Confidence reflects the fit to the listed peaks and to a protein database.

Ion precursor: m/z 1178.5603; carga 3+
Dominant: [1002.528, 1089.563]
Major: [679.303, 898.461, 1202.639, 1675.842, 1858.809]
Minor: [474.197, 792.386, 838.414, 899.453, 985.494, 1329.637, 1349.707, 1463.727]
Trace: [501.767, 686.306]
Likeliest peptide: AKNGEADLVSTGWAGDNGDPDNFLSPLLSC[Carbamidomethyl]DAVK, 0.90
Modified residues: carbamidomethylation on C30
Elemental formula: C151H233N41O55S
Monoisotopic mass: 3532.6416 Da
Precursor mass error: +4.9 ppm
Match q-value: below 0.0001
Species: Pseudomonas putida
Fragment assignments:
679.303  y6
792.386  y7
1002.528  y9
501.767  y9(2+)
1089.563  y10
1202.639  y11
1349.707  y12
1675.842  y15
838.414  y15(2+)
686.306  b7
898.461  b9
985.494  b10
1329.637  b13
1858.809  b19
474.197  int. PDNF

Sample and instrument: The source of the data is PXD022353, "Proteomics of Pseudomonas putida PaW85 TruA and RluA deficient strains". Sample organism: Pseudomonas putida KT2440. The sample: strain: PaW85 (KT2440 isogenic); material: whole cells; genotype: truA deletion; medium: M9 glucose + casamino acids; time: mid-log phase. The protease used was trypsin. The measurements were made on LTQ Orbitrap XL.